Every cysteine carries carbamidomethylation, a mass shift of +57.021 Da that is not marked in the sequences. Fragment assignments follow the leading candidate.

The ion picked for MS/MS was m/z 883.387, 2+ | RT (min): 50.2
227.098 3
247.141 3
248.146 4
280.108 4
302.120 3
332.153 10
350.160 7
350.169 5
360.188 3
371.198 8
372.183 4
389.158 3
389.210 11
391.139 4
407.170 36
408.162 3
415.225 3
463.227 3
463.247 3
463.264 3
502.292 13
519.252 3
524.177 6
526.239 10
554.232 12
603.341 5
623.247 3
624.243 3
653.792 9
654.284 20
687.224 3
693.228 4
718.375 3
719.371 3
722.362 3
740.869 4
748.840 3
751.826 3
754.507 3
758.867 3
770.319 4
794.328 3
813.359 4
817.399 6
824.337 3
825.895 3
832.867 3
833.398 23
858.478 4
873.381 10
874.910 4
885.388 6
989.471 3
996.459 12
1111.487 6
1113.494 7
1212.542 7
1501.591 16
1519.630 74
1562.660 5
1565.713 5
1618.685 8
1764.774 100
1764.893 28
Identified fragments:
y3 +QNK: 389.210
y4 +I: 502.292
y5 +T: 603.341
y6 +D: 718.375
y7 +D: 833.398
y8 +Y: 996.459
y9 +D: 1111.487
y10 +T: 1212.542
y12 +CF: 1519.630
y13 +V: 1618.685
b2 +FV: 247.141
b3 +C: 407.170
b6 +FTD: 770.319
y3-NH3: 372.183
b3-H2O: 389.158
int(CFTD): 524.177
Proposed peptides: {"FVCFTDYDDTIQNK": 0.99}
PTMs: only the fixed ones
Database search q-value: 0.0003
Neutral mass: 1764.759 Da
Peptide ends: one end was not made by the enzyme

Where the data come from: Proteins were subjected to digestion with trypsin.